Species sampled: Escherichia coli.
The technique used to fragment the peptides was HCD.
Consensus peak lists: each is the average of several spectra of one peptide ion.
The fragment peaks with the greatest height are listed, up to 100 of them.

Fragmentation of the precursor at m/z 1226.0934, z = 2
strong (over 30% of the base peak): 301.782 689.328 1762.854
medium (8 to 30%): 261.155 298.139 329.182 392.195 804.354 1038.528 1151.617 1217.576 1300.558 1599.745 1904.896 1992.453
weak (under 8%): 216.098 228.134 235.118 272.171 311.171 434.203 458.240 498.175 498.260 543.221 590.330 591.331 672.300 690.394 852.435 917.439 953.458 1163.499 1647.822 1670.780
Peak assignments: 216.098 int. NT, 228.134 b2, 235.118 int. PH, 261.155 y2, 298.139 int. PAE, 311.171 b3-H2O, 329.182 b3, 392.195 y3, 434.203 int. NTFA, 458.240 b4-H2O, 543.221 int. PAEMN, 672.300 y6-NH3, 689.328 y6, 804.354 y7, 852.435 b8, 917.439 y8, 1038.528 b10, 1151.617 b11, 1163.499 y10, 1217.576 prec-NH3²⁺, 1300.558 y11, 1599.745 y14, 1647.822 b15, 1670.780 y15, 1762.854 b16, 1904.896 y17
Rank 1: LNTFAPHASVIHMDIDPAEMNK
Est. probability: 99%
Elemental formula: C107H167N29O33S2; Theoretical neutral mass: 2450.1723 Da; Explained intensity: 80%; Bonds covered: 13 of 21; Source protein: Putative acetolactate synthase isozyme 2 large subunit (ilvG, P0DP89); Position in protein: 281-302; Taxon: Escherichia coli